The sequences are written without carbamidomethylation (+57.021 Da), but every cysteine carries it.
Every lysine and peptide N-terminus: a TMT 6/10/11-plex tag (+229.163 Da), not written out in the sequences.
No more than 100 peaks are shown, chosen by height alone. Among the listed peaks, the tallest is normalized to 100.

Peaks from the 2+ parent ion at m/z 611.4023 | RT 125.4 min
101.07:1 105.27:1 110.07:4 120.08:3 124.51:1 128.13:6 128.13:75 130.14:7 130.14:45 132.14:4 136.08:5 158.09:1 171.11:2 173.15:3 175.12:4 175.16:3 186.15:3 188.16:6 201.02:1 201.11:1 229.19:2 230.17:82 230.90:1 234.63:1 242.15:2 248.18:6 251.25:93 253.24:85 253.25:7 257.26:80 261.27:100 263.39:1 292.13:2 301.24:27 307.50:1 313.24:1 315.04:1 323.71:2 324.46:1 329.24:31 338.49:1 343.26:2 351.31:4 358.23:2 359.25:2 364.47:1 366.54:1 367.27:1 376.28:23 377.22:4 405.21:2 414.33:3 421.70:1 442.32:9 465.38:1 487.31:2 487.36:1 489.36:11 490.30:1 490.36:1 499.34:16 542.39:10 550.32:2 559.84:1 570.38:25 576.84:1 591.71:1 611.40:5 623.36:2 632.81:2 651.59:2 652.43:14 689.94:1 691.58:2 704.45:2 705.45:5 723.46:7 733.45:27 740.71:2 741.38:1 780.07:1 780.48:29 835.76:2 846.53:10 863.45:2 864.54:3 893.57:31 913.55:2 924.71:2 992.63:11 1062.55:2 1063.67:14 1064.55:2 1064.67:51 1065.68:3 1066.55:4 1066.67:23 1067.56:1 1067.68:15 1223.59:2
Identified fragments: 376.28 y1, 489.36 y2, 652.43 y3, 723.46 y4, 780.48 y5, 893.57 y6, 329.24 b1, 442.32 b2, 499.34 b3, 570.38 b4, 733.45 b5, 846.53 b6, 359.25 y1-NH3, 705.45 y4-H2O, 301.24 a1, 414.33 a2, 542.39 a4, 611.40 precursor^2+, 242.15 int LGA, 292.13 int GAY, 405.21 int LGAY, 136.08 imm. Y, 230.17 cleaved tag, 128.13 tag reporter, 128.13 tag reporter, 130.14 tag reporter, 130.14 tag reporter, 490.36 y2 isotope
Best match: VLGAYIK (firm, 98%)
Modifications: only the fixed ones
Chemical formula: C53[13C]8H102N10[15N]2O13
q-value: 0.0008
Neutral mass: 1220.790 Da
Order not fixed by the main ion series: none

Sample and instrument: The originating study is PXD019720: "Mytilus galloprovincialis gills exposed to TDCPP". Sample origin: Mytilus galloprovincialis. Peptides were produced with trypsin as the protease. The peptides were measured on LTQ Orbitrap Elite.